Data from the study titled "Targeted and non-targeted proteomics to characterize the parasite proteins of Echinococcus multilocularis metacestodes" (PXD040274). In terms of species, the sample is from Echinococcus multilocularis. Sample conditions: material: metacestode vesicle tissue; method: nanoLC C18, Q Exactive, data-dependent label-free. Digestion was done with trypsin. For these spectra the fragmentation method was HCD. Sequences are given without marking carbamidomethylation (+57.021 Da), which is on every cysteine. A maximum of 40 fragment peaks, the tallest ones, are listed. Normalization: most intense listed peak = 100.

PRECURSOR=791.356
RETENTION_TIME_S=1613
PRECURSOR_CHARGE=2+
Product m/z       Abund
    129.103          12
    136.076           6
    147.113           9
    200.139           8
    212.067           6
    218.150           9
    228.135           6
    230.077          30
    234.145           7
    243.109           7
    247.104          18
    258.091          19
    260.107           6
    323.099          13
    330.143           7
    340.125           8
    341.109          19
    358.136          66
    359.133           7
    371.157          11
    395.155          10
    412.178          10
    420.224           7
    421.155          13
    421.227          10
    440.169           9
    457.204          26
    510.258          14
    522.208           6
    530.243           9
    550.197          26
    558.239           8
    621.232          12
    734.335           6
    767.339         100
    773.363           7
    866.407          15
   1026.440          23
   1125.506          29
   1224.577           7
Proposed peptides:
1. DNQVVCVPCYEAK - 0.99
Mods: only the fixed ones | Monoisotopic mass: 1580.6963 Da | Matched intensity: 78% | Cleavages seen: 9 of 12 | Protein's organism: Echinococcus multilocularis | Precursor neutral mass: 1580.697 Da | Residues whose order the peaks leave open: D1-N2, P8-C9, Y10-E11
Fragment annotation: 767.339 = y6; 358.136 = b3; 230.077 = b2; 1125.506 = y9; 550.197 = int. PCYE; 457.204 = b4; 1026.440 = y8; 341.109 = b3-17; 258.091 = int. PC; 866.407 = y7; 510.258 = y4; 421.155 = int. PCY; 129.103 = y1-18; 621.232 = int. PCYEA; 147.113 = y1; 218.150 = y2; 340.125 = b3-18; 200.139 = y2-18; 1224.577 = y10; 330.143 = a3; 243.109 = int. NQ; 260.107 = int. VC; 212.067 = b2-18; 136.076 = imm(Y); 228.135 = int. QV